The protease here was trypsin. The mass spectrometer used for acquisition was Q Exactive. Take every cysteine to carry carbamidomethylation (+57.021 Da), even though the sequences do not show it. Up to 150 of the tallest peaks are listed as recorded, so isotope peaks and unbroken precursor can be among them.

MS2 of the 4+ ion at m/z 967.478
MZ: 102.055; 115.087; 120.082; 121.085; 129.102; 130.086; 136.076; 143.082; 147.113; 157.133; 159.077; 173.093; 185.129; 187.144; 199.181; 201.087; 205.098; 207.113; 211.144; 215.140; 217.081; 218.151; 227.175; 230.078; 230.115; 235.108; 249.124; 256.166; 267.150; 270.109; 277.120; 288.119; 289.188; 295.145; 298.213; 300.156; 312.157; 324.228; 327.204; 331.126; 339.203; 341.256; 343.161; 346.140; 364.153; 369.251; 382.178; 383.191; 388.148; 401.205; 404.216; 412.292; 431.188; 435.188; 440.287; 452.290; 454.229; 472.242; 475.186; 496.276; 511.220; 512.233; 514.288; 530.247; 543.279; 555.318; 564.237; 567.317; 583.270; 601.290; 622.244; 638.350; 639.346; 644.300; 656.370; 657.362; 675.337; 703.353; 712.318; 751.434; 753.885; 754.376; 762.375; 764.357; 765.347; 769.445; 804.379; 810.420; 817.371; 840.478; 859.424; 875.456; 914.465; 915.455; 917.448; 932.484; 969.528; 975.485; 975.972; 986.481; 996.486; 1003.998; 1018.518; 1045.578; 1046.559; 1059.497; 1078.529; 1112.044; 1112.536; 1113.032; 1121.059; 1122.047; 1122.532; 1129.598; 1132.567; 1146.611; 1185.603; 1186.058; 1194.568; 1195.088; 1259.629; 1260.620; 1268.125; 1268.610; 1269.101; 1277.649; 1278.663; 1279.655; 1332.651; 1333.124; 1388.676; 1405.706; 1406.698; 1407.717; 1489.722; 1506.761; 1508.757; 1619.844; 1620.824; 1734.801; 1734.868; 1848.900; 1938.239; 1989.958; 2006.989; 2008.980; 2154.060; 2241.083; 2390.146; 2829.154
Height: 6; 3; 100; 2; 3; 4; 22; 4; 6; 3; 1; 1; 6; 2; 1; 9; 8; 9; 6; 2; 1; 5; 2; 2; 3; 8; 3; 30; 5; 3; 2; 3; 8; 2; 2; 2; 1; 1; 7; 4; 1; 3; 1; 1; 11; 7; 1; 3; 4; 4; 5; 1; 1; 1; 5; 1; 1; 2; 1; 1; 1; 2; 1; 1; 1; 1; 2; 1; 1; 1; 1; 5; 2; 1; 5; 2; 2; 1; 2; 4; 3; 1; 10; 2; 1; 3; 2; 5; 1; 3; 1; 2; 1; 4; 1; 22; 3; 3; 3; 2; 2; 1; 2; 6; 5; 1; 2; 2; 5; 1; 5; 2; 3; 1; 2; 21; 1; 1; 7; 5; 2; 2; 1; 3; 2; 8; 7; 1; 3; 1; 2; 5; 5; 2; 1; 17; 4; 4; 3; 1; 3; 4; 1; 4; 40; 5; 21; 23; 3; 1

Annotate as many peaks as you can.
147.113  y1
218.151  y2
289.188  y3
404.216  y4
675.337  y6
762.375  y7
875.456  y8
932.484  y9
1045.578  y10
1146.611  y11
1277.649  y12
1405.706  y13
703.353  y13(2+)
1506.761  y14
753.885  y14(2+)
1619.844  y15
810.420  y15(2+)
1734.868  y16
1848.900  y17
975.485  y18(2+)
2006.989  y19
1003.998  y19(2+)
2154.060  y20
2241.083  y21
1121.059  y21(2+)
1194.568  y22(2+)
1268.125  y23(2+)
143.082  b2
256.166  b3
369.251  b4
440.287  b5
555.318  b6
656.370  b7
769.445  b8
840.478  b9
969.528  b10
1332.651  b13
129.102  y1-H2O
130.086  y1-NH3
914.465  y9-H2O
915.455  y9-NH3
514.288  y10-H2O(2+)
1129.598  y11-NH3
1259.629  y12-H2O
1260.620  y12-NH3
1388.676  y13-NH3
1489.722  y14-NH3
859.424  y16-NH3(2+)
1989.958  y19-NH3
1112.044  y21-H2O(2+)
1112.536  y21-NH3(2+)
1186.058  y22-NH3(2+)
638.350  b7-H2O
751.434  b8-H2O
1185.603  b12-H2O
115.087  a2
341.256  a4
412.292  a5
157.133  int AI-CO
159.077  int GT
173.093  int AE-CO
185.129  int AI
187.144  int TI-CO
199.181  int IL-CO
201.087  int AE
205.098  int FG
207.113  int YA-CO
215.140  int TI
217.081  int DT
227.175  int IL
230.078  int ND
230.115  int TQ
235.108  int YA
249.124  int EF-CO
267.150  int FF-CO
270.109  int ADT-H2O
277.120  int EF
288.119  int ADT
295.145  int FF
298.213  int AIL
300.156  int LAD
331.126  int TND
343.161  int NDL
346.140  int AEY-H2O
364.153  int AEY
382.178  int FFS
388.148  int GTND
401.205  int LADT
435.188  int AEYA
511.220  int YAEF
102.055  immonium E
120.082  immonium F
136.076  immonium Y
121.085  immonium F isotope
1113.032  y21-NH3(2+) isotope
1278.663  y12 isotope
1406.698  y13 isotope

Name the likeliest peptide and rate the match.
AAILADTIAEYAEFFSFGTNDLTQMTLGISRDDAAK [99%]

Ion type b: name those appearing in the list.
b2, b3, b4, b5, b6, b7, b8, b9, b10 and b13.

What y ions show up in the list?
y1, y2, y3, y4, y6, y7, y8, y9, y10, y11, y12, y13, y14, y15, y16, y17, y18, y19, y20, y21, y22 and y23.